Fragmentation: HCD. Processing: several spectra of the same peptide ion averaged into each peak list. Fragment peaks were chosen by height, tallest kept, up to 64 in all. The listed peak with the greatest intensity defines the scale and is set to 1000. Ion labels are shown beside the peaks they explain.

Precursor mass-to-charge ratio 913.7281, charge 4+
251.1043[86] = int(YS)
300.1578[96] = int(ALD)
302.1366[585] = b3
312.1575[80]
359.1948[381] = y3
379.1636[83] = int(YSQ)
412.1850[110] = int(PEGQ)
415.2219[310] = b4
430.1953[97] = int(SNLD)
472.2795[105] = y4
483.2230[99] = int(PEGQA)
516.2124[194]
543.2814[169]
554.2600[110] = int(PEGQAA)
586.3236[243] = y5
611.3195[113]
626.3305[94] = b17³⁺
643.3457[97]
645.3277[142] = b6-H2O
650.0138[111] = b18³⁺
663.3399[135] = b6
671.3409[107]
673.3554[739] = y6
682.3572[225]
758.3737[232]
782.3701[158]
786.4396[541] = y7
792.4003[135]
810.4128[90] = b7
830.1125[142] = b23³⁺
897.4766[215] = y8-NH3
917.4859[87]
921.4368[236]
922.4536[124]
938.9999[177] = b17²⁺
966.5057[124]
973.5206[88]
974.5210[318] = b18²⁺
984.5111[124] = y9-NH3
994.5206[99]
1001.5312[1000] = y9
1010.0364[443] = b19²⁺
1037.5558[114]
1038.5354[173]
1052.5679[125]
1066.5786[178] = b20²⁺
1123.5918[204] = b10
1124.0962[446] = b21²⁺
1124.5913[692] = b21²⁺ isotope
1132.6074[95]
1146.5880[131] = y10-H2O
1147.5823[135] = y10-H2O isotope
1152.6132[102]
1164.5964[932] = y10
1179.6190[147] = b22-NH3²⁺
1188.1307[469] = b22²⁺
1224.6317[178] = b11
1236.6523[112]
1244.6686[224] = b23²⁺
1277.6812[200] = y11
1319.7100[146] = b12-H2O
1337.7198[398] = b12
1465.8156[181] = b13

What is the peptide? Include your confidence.
SDVLFTFNKATLKPEGQAALDQLYSQLSNLDPK
Match confidence: firm, 99%
Could also be: none close

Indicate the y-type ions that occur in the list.
y3, y4, y5, y6, y7, y9, y10 and y11.